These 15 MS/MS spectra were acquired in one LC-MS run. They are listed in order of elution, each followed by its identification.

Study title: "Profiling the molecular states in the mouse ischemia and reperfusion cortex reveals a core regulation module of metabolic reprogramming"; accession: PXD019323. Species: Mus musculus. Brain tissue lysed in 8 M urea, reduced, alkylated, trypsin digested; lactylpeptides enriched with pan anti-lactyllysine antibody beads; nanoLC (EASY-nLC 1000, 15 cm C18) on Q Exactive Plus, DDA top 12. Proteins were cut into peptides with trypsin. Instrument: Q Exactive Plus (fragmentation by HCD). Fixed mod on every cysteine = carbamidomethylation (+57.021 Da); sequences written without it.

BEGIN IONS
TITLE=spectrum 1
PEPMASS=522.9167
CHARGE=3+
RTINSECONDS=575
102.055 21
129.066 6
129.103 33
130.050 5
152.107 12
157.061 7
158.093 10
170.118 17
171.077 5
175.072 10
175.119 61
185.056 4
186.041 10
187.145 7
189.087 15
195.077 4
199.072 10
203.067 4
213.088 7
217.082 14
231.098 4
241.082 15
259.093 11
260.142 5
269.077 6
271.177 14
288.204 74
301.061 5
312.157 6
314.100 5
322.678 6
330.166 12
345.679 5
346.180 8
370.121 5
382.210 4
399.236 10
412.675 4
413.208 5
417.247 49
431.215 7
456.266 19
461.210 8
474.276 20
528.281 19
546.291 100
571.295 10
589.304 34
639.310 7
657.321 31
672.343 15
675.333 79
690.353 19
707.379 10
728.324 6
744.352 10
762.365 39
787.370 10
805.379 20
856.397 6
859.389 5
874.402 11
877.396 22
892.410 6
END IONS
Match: KMK(+86.04)DTDSEEEIR
How sure: 0.85
Explained intensity: 81%; Residues whose order the peaks leave open: K1-M2
Fragment annotation: 102.055 (E immonium), 158.093 (y1-NH3), 175.072 (int(DS-CO)), 175.119 (y1), 185.056 (int(DS-H2O)), 189.087 (int(DT-CO)), 199.072 (int(DT-H2O)), 203.067 (int(DS)), 217.082 (int(DT)), 231.098 (int(EE-CO)), 241.082 (int(EE-H2O)), 259.093 (int(EE)), 260.142 (b2), 271.177 (y2-NH3), 288.204 (y2), 330.166 (int(K(+86.04)D)), 345.679 (b5²⁺), 346.180 (int(MK(+86.04))), 399.236 (y3-H2O), 417.247 (y3), 431.215 (int(K(+86.04)DT)), 456.266 (b3-H2O), 461.210 (int(MK(+86.04)D)), 474.276 (b3), 528.281 (y4-H2O), 546.291 (y4), 571.295 (b4-H2O), 589.304 (b4), 657.321 (y5-H2O), 672.343 (b5-H2O), 675.333 (y5), 690.353 (b5), 744.352 (y6-H2O), 762.365 (y6), 787.370 (b6-H2O), 805.379 (b6), 859.389 (y7-H2O), 874.402 (b7-H2O), 877.396 (y7), 892.410 (b7)

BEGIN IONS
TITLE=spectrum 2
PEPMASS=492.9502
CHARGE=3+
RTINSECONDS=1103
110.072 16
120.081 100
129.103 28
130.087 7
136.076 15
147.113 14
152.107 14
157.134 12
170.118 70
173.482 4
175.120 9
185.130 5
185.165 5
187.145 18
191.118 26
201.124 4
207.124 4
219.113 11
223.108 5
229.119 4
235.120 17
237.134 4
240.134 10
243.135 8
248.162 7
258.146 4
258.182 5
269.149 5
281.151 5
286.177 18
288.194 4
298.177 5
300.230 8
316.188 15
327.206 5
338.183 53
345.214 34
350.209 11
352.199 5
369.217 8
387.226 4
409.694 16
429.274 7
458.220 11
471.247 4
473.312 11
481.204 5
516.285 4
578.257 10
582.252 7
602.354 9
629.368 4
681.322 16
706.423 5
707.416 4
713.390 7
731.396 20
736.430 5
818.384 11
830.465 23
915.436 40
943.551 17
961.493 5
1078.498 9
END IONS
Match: FATK(+86.04)LVEEKPTK
How sure: 0.85
Explained intensity: 41%; Residues whose order the peaks leave open: F1-A2, T3-K4
Fragment annotation: 120.081 (F immonium), 129.103 (y1-H2O), 130.087 (y1-NH3), 147.113 (y1), 191.118 (a2), 219.113 (b2), 248.162 (y2), 327.206 (y3-H2O), 345.214 (y3), 369.217 (int(ATK(+86.04)-H2O)), 387.226 (int(ATK(+86.04))), 429.274 (int(TK(+86.04)L)), 471.247 (int(LVEE)), 473.312 (y4), 516.285 (b4-H2O), 602.354 (y5), 629.368 (b5-H2O), 713.390 (y6-H2O), 731.396 (y6), 830.465 (y7), 943.551 (y8)

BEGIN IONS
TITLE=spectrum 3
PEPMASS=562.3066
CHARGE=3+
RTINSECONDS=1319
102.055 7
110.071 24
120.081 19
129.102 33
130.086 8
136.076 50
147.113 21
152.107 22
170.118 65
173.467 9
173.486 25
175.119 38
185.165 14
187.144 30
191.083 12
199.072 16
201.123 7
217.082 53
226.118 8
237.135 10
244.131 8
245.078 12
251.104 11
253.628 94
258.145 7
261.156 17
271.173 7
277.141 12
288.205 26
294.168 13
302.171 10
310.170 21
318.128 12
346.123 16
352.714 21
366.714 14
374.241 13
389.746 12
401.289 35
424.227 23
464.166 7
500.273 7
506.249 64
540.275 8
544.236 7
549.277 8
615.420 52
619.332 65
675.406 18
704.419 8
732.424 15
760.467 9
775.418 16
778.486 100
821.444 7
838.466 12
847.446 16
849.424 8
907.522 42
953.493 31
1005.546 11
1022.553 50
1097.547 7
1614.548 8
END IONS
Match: HRPDLIDYSK(+86.04)LNK
How sure: 0.90
Explained intensity: 43%; Residues whose order the peaks leave open: H1-R2, P3-D4
Fragment annotation: 110.071 (H immonium), 129.102 (y1-H2O), 130.086 (y1-NH3), 136.076 (Y immonium), 147.113 (y1), 244.131 (y2-NH3), 253.628 (b4²⁺), 261.156 (y2), 277.141 (b2-NH3), 294.168 (b2), 310.170 (b5²⁺), 366.714 (b6²⁺), 374.241 (y3), 424.227 (b7²⁺), 506.249 (b4), 540.275 (b9-H2O²⁺), 549.277 (b9²⁺), 619.332 (b5), 675.406 (y5), 704.419 (a6), 732.424 (b6), 821.444 (y6-NH3), 838.466 (y6), 847.446 (b7), 953.493 (y7), 1097.547 (b9)

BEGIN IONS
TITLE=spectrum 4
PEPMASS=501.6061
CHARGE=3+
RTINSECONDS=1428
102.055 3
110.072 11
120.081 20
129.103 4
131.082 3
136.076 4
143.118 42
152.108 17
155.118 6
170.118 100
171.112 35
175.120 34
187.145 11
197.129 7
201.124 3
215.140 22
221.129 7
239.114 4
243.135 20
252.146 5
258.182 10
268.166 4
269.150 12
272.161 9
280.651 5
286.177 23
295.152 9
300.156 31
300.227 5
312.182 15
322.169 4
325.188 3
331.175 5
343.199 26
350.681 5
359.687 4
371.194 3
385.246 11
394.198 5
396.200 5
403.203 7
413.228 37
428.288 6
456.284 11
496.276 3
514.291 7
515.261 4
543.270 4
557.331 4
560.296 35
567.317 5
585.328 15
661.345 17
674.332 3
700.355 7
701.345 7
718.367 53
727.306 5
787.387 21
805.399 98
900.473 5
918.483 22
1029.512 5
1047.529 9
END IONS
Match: AK(+86.04)GLEISGTFTHR
How sure: 0.90
Explained intensity: 81%; Residues whose order the peaks leave open: A1-K2
Fragment annotation: 102.055 (E immonium), 110.072 (H immonium), 120.081 (F immonium), 143.118 (int(GL-CO)), 171.112 (int(GL)), 175.120 (y1), 201.124 (int(IS)), 215.140 (int(LE-CO)), 239.114 (int(TH)), 243.135 (int(LE)), 258.182 (a2), 268.166 (b2-H2O), 269.150 (b2-NH3), 272.161 (int(K(+86.04)G)), 280.651 (y4²⁺), 286.177 (b2), 295.152 (y2-NH3), 300.156 (int(GLE)), 312.182 (y2), 322.169 (y5-H2O²⁺), 325.188 (b3-H2O), 331.175 (y5²⁺), 343.199 (b3), 350.681 (y6-H2O²⁺), 359.687 (y6²⁺), 385.246 (int(K(+86.04)GL)), 394.198 (y7-H2O²⁺), 396.200 (y3-NH3), 403.203 (y7²⁺), 413.228 (y3), 428.288 (a4), 456.284 (b4), 514.291 (int(K(+86.04)GLE)), 515.261 (y9-H2O²⁺), 543.270 (y4-NH3), 557.331 (a5), 560.296 (y4), 567.317 (b5-H2O), 585.328 (b5), 661.345 (y5), 700.355 (y6-H2O), 701.345 (y6-NH3), 718.367 (y6), 787.387 (y7-H2O), 805.399 (y7), 900.473 (y8-H2O), 918.483 (y8), 1029.512 (y9-H2O), 1047.529 (y9)

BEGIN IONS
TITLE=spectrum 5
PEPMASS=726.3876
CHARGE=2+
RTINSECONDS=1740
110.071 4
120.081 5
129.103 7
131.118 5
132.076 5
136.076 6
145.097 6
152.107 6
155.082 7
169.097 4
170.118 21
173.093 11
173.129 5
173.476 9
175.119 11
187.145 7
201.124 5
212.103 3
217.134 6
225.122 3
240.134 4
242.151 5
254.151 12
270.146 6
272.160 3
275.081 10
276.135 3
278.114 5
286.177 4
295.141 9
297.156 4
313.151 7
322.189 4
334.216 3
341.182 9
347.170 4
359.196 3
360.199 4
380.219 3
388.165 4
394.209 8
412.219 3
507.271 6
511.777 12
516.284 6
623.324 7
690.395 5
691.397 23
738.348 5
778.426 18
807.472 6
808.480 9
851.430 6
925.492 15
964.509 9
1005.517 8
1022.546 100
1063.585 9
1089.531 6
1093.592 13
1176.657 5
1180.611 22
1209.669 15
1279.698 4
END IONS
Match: ATVSAPFGK(+86.04)FQGR
How sure: 0.90
Explained intensity: 52%; Residues whose order the peaks leave open: A1-T2, G8-K9, Q11-G12
Fragment annotation: 120.081 (F immonium), 145.097 (a2), 155.082 (b2-H2O), 169.097 (int(AP)), 173.093 (b2), 173.129 (int(TV-CO)), 175.119 (y1), 201.124 (int(TV)), 254.151 (b3-H2O), 272.160 (b3), 276.135 (int(FQ)), 341.182 (b4-H2O), 359.196 (b4), 360.199 (y3), 412.219 (b5-H2O), 507.271 (y4), 511.777 (y8²⁺), 516.284 (int(PFGK(+86.04))), 778.426 (y6), 925.492 (y7), 1005.517 (y8-NH3), 1022.546 (y8), 1093.592 (y9), 1180.611 (y10), 1279.698 (y11)

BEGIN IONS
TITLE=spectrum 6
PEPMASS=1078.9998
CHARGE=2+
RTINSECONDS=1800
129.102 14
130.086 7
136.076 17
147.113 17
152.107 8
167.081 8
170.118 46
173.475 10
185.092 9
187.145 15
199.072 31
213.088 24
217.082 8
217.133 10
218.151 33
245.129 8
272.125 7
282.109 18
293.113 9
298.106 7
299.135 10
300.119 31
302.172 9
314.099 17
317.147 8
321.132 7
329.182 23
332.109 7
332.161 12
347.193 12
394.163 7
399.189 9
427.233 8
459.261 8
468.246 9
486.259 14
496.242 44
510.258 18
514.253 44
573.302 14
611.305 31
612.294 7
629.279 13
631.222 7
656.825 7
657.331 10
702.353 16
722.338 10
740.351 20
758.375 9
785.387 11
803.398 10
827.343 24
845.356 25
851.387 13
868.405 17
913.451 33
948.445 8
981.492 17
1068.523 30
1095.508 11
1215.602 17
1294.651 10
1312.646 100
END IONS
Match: DTDPDSK(+86.04)PFSLQETYEAK
How sure: 0.90
Explained intensity: 72%; Residues whose order the peaks leave open: D1-T2, P4-S6
Fragment annotation: 129.102 (y1-H2O), 130.086 (y1-NH3), 136.076 (Y immonium), 147.113 (y1), 185.092 (int(DP-CO)), 199.072 (b2-H2O), 213.088 (int(DP)), 217.082 (b2), 217.133 (int(PF-CO)), 218.151 (y2), 245.129 (int(PF)), 282.109 (int(PDS-H2O)), 293.113 (int(YE)), 300.119 (int(PDS)), 302.172 (int(SK(+86.04))), 314.099 (b3-H2O), 329.182 (y3-H2O), 332.109 (b3), 332.161 (int(PFS)), 347.193 (y3), 394.163 (int(ETY)), 459.261 (int(K(+86.04)PF)), 510.258 (y4), 514.253 (int(PDSK(+86.04))), 573.302 (int(PFSLQ)), 611.305 (y5), 631.222 (b6), 656.825 (y11²⁺), 657.331 (y11²⁺ 13C), 722.338 (y6-H2O), 740.351 (y6), 758.375 (int(PDSK(+86.04)PF)), 827.343 (b7-H2O), 845.356 (b7), 851.387 (y7-NH3), 868.405 (y7), 913.451 (y15²⁺), 981.492 (y8), 1068.523 (y9), 1215.602 (y10), 1312.646 (y11)

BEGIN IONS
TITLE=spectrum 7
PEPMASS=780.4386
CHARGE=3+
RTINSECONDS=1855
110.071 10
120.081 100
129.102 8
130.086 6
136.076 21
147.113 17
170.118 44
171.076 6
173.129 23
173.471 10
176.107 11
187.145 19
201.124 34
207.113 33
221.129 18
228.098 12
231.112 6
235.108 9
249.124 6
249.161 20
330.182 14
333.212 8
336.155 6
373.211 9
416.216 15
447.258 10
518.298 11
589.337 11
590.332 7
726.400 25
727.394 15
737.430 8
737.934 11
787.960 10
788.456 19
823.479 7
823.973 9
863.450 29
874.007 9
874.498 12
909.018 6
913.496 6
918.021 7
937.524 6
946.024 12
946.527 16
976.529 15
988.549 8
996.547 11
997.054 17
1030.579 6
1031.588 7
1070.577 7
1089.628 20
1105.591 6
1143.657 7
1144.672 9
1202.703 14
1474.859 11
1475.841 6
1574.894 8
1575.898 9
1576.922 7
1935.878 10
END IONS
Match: ISFTGSTATGK(+86.04)ILLHHAANSVK
How sure: 0.90
Explained intensity: 64%; Residues whose order the peaks leave open: I1-S2, G5-S6, G10-K11, S20-V21
Fragment annotation: 110.071 (H immonium), 120.081 (F immonium), 129.102 (y1-H2O), 130.086 (y1-NH3), 147.113 (y1), 173.129 (a2), 201.124 (b2), 207.113 (int(SF-CO)), 221.129 (int(FT-CO)), 231.112 (int(FT-H2O)), 235.108 (int(SF)), 249.124 (int(FT)), 330.182 (b3-H2O), 333.212 (y3), 336.155 (int(SFT)), 373.211 (int(TGK(+86.04))), 447.258 (y4), 518.298 (y5), 589.337 (y6), 726.400 (y7), 737.430 (y13²⁺), 737.934 (y13²⁺ 13C), 787.960 (y14²⁺), 823.479 (y15²⁺), 863.450 (y8), 874.007 (y16²⁺), 937.524 (y18-NH3²⁺), 946.024 (y18²⁺), 946.527 (y18²⁺ 13C), 976.529 (y9), 996.547 (y19²⁺), 997.054 (y19²⁺ 13C), 1089.628 (y10), 1202.703 (y11), 1574.894 (y14), 1575.898 (y14 13C)

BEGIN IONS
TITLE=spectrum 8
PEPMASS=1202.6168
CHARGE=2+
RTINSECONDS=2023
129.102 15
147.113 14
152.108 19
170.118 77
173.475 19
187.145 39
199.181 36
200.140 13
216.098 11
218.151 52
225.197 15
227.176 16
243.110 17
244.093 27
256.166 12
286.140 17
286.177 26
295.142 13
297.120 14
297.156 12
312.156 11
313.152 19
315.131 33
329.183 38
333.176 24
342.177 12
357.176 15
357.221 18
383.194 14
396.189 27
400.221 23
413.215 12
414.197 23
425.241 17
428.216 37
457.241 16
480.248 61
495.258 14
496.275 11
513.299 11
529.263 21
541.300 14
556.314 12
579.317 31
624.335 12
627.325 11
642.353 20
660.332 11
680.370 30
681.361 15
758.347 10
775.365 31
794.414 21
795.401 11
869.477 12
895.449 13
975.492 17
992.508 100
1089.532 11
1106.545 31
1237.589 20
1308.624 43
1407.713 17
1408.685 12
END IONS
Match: LIGDAAK(+86.04)NQVAMNPTNTVFDAK
How sure: 0.90
Explained intensity: 57%; Residues whose order the peaks leave open: G3-A6, K7-N8
Fragment annotation: 129.102 (y1-H2O), 147.113 (y1), 199.181 (a2), 200.140 (y2-H2O), 218.151 (y2), 227.176 (b2), 244.093 (int(GDA)), 286.140 (int(IGD)), 295.142 (int(NPT-H2O)), 313.152 (int(NPT)), 315.131 (int(GDAA)), 333.176 (y3), 342.177 (int(NQV)), 357.176 (int(IGDA)), 400.221 (int(AK(+86.04)N)), 413.215 (int(NQVA)), 414.197 (int(PTNT)), 457.241 (int(K(+86.04)NQ)), 480.248 (y4), 541.300 (b6), 556.314 (int(K(+86.04)NQV)), 579.317 (y5), 680.370 (y6), 794.414 (y7), 869.477 (b8), 895.449 (y8), 975.492 (y9-NH3), 992.508 (y9), 1089.532 (y20²⁺), 1106.545 (y10), 1237.589 (y11), 1308.624 (y12), 1407.713 (y13)

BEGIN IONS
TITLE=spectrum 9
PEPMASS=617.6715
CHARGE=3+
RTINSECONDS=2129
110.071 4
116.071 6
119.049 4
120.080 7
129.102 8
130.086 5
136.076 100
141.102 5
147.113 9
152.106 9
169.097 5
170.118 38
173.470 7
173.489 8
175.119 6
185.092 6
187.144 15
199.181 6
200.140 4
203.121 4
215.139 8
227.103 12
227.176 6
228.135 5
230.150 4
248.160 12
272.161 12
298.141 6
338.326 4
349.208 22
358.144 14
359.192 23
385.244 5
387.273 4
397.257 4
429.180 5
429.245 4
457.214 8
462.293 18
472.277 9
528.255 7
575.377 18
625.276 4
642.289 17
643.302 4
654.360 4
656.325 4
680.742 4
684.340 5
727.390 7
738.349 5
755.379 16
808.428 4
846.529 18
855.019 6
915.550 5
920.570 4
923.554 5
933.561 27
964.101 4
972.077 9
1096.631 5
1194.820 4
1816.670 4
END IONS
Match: APEMVNLYSGK(+86.04)IITTK
How sure: 0.90
Explained intensity: 72%; Residues whose order the peaks leave open: A1-P2, G10-K11
Fragment annotation: 116.071 (y2-NH3²⁺), 129.102 (y1-H2O), 130.086 (y1-NH3), 136.076 (Y immonium), 141.102 (a2), 147.113 (y1), 169.097 (b2), 187.144 (int(IT-CO)), 199.181 (int(II-CO)), 200.140 (int(NL-CO)), 215.139 (int(IT)), 227.103 (int(PE)), 227.176 (int(II)), 228.135 (int(NL)), 230.150 (y2-H2O), 248.160 (y2), 272.161 (int(GK(+86.04))), 298.141 (b3), 349.208 (y3), 358.144 (int(PEM)), 359.192 (int(SGK(+86.04))), 385.244 (int(GK(+86.04)I)), 429.180 (b4), 457.214 (int(PEMV)), 462.293 (y4), 472.277 (int(SGK(+86.04)I)), 528.255 (b5), 575.377 (y5), 642.289 (b6), 684.340 (int(PEMVNL)), 738.349 (b7-NH3), 755.379 (b7), 846.529 (y7), 915.550 (y8-H2O), 933.561 (y8), 1096.631 (y9)

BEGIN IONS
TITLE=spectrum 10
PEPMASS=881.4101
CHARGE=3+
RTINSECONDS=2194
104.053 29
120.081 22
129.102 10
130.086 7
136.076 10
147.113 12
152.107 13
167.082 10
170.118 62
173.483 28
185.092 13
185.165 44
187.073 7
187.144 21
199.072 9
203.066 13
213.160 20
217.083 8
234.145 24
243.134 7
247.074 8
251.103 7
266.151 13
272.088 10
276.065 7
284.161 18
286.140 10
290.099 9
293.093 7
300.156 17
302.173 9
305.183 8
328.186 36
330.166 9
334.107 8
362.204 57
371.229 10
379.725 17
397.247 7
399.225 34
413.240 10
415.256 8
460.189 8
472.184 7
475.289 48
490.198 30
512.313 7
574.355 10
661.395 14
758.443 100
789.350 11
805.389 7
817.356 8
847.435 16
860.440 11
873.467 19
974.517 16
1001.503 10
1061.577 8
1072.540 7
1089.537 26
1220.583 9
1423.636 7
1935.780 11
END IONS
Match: LVDAICDK(+86.04)MSDSMDTDPSVLGASK via the M+1 peak
How sure: 0.90
Explained intensity: 73%; Residues whose order the peaks leave open: L1-V2, C6-K8, M9-S12
Fragment annotation: 104.053 (M immonium), 129.102 (y1-H2O), 130.086 (y1-NH3), 147.113 (y1), 167.082 (int(PS-H2O)), 185.092 (int(PS)), 185.165 (a2), 187.073 (int(DA)), 199.072 (int(DT-H2O)), 203.066 (int(SD)), 213.160 (b2), 217.083 (int(DT)), 234.145 (y2), 247.074 (int(MD)), 266.151 (int(PSV-H2O)), 272.088 (int(SDS-H2O)), 276.065 (int(CD)), 284.161 (int(PSV)), 286.140 (int(VDA)), 290.099 (int(SDS)), 300.156 (int(DAI)), 302.173 (int(DK(+86.04)-CO)), 305.183 (y3), 328.186 (b3), 330.166 (int(DK(+86.04))), 334.107 (int(MSD)), 362.204 (y4), 371.229 (a4), 379.725 (y8²⁺), 397.247 (int(PSVL)), 399.225 (b4), 460.189 (int(DAIC)), 475.289 (y5), 490.198 (int(CDK(+86.04))), 512.313 (b5), 574.355 (y6), 661.395 (y7), 758.443 (y8), 873.467 (y9), 974.517 (y10), 1001.503 (b8), 1089.537 (y11), 1220.583 (y12)

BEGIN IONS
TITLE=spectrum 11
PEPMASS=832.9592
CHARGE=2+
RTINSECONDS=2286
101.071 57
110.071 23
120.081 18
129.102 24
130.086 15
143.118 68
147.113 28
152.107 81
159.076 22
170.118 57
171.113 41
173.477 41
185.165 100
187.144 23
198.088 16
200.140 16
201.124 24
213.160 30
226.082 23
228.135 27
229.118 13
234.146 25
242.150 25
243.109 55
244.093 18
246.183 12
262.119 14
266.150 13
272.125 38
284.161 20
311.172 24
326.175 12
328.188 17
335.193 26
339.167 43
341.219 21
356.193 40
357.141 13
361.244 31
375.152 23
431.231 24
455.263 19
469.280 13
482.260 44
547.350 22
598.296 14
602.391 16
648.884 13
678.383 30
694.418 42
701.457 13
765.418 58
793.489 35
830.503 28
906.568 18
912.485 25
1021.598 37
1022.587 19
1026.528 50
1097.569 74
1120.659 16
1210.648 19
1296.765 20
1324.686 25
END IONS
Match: AVTGTDVDIVFSK(+86.04)VK
How sure: 0.90
Explained intensity: 21%; Residues whose order the peaks leave open: A1-V2, T3-D6, S12-K13
Fragment annotation: 120.081 (F immonium), 129.102 (y1-H2O), 130.086 (y1-NH3), 143.118 (a2), 147.113 (y1), 171.113 (b2), 246.183 (y2), 311.172 (b4-H2O), 547.350 (y4), 694.418 (y5), 793.489 (y6), 906.568 (y7), 1021.598 (y8), 1120.659 (y9)

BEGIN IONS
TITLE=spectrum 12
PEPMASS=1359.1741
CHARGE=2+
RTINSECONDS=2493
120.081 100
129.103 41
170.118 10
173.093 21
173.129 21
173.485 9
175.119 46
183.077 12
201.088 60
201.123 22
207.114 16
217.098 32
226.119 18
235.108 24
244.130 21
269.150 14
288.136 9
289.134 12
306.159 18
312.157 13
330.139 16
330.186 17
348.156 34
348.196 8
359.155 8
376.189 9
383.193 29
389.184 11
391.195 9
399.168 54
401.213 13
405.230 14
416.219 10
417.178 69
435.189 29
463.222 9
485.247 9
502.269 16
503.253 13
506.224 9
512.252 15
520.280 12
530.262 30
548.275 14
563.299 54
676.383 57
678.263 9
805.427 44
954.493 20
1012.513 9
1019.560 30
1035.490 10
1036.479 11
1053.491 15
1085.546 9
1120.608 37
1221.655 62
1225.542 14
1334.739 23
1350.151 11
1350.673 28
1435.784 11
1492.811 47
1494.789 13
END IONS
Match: EAFSLFDKDGDGTITTK(+86.04)ELGTVMR
How sure: 0.90
Explained intensity: 75%; Residues whose order the peaks leave open: E1-A2, F6-D7, K8-D9, G10-D11, G20-T21
Fragment annotation: 120.081 (F immonium), 173.093 (a2), 173.129 (int(SL-CO)), 175.119 (y1), 183.077 (b2-H2O), 201.088 (b2), 201.123 (int(SL)), 207.114 (int(FS-CO)), 217.098 (int(FS-H2O)), 235.108 (int(FS)), 244.130 (int(DK)), 289.134 (y2-NH3), 306.159 (y2), 348.156 (b3), 348.196 (int(FSL)), 359.155 (int(DKD)), 376.189 (int(LFD)), 389.184 (int(GTVM)), 405.230 (y3), 417.178 (b4-H2O), 435.189 (b4), 463.222 (int(SLFD)), 506.224 (int(FDKD)), 520.280 (a5), 530.262 (b5-H2O), 548.275 (b5), 563.299 (y5), 676.383 (y6), 805.427 (y7), 954.493 (y17²⁺), 1019.560 (y8), 1035.490 (b9-H2O), 1053.491 (b9), 1085.546 (y19²⁺), 1120.608 (y9), 1221.655 (y10), 1225.542 (b11), 1334.739 (y11), 1350.673 (precursor-NH3²⁺), 1435.784 (y12), 1492.811 (y13)

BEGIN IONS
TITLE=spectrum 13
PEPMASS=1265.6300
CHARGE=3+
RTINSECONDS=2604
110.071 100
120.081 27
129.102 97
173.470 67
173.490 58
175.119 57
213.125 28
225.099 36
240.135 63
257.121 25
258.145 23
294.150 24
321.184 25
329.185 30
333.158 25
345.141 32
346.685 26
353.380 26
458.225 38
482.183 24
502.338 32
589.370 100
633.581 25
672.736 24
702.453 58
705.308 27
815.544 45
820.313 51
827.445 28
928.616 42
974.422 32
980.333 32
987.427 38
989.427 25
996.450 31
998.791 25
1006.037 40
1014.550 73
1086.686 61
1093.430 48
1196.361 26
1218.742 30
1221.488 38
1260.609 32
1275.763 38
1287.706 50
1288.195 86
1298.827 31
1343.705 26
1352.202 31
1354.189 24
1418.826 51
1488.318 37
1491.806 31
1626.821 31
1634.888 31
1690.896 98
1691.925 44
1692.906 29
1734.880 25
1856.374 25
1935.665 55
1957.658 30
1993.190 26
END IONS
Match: KEAESCDCLQGFQLTHSLGGGTGSGMGTLLISK(+86.04)IR
How sure: 0.90
Explained intensity: 50%; Residues whose order the peaks leave open: K1-E2, S5-D7, G11-T15, H16-S17, G19-T22, G23-M26, G27-T28, K33-I34
Fragment annotation: 110.071 (H immonium), 120.081 (F immonium), 175.119 (y1), 225.099 (int(HS)), 240.135 (b2-H2O), 258.145 (b2), 329.185 (b3), 333.158 (int(QGF)), 458.225 (b4), 502.338 (y3), 589.370 (y4), 702.453 (y5), 815.544 (y6), 820.313 (b7), 928.616 (y7), 980.333 (b8), 987.427 (b17-H2O²⁺), 996.450 (b17²⁺), 1006.037 (y20-NH3²⁺), 1014.550 (y20²⁺), 1086.686 (y9), 1093.430 (b9), 1221.488 (b10), 1287.706 (y25²⁺), 1418.826 (y13), 1690.896 (y17)

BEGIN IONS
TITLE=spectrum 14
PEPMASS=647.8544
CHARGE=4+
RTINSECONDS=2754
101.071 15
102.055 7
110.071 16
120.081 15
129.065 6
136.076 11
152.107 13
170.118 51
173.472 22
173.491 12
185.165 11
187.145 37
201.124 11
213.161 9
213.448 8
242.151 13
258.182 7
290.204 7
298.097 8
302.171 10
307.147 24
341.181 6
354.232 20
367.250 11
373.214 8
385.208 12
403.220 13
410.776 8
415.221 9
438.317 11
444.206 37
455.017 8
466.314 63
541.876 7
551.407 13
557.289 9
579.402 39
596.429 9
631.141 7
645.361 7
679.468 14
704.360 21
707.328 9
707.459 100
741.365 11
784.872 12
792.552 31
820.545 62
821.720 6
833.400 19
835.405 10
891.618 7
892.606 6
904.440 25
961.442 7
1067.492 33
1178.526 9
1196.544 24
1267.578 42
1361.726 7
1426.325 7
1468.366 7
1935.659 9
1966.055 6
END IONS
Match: RPLVLQLVTSK(+86.04)AEYAEFLHCK
How sure: 0.90
Explained intensity: 74%; Residues whose order the peaks leave open: R1-L3, C20-K21
Fragment annotation: 101.071 (Q immonium), 102.055 (E immonium), 110.071 (H immonium), 120.081 (F immonium), 136.076 (Y immonium), 185.165 (int(LV-CO)), 201.124 (int(VT)), 213.161 (int(LV)), 242.151 (int(LQ)), 290.204 (b5²⁺), 298.097 (int(HC)), 302.171 (int(SK(+86.04))), 307.147 (y2), 354.232 (b6²⁺), 367.250 (b3), 385.208 (int(TSK(+86.04)-H2O)), 403.220 (int(TSK(+86.04))), 410.776 (b7²⁺), 415.221 (int(K(+86.04)AE)), 444.206 (y3), 466.314 (b4), 551.407 (a5), 557.289 (y4), 579.402 (b5), 679.468 (a6), 704.360 (y5), 707.459 (b6), 741.365 (y11²⁺), 784.872 (y12²⁺), 792.552 (a7), 820.545 (b7), 833.400 (y6), 835.405 (y13²⁺), 904.440 (y7), 1067.492 (y8), 1178.526 (y9-H2O), 1196.544 (y9), 1267.578 (y10)

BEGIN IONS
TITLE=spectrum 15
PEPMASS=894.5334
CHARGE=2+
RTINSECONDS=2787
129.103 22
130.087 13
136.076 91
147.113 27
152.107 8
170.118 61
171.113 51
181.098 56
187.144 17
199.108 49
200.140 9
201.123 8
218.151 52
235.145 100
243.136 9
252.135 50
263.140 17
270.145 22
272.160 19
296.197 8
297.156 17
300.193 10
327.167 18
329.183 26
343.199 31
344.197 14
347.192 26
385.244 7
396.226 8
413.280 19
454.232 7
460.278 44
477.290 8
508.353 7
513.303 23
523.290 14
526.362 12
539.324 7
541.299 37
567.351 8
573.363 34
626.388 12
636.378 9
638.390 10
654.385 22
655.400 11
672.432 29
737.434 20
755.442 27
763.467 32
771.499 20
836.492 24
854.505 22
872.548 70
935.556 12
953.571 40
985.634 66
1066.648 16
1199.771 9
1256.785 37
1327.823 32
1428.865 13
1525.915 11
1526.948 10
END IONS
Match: YVPTAGK(+86.04)LTVVILEAK
How sure: 0.90
Explained intensity: 74%; Residues whose order the peaks leave open: Y1-V2
Fragment annotation: 129.103 (y1-H2O), 130.087 (y1-NH3), 136.076 (Y immonium), 147.113 (y1), 171.113 (int(PT-CO)), 181.098 (int(PT-H2O)), 199.108 (int(PT)), 200.140 (y2-H2O), 201.123 (y2-NH3), 218.151 (y2), 235.145 (a2), 243.136 (int(LE)), 252.135 (int(PTA-H2O)), 263.140 (b2), 270.145 (int(PTA)), 272.160 (int(GK(+86.04))), 300.193 (int(TVV)), 327.167 (int(PTAG)), 329.183 (y3-H2O), 343.199 (int(AGK(+86.04))), 347.192 (y3), 385.244 (int(GK(+86.04)L)), 413.280 (int(LTVV)), 460.278 (y4), 541.299 (int(PTAGK(+86.04))), 573.363 (y5), 654.385 (int(PTAGK(+86.04)L)), 655.400 (y6-NH3), 672.432 (y6), 763.467 (y14²⁺), 771.499 (y7), 872.548 (y8), 985.634 (y9), 1199.771 (y10), 1256.785 (y11), 1327.823 (y12), 1428.865 (y13), 1525.915 (y14)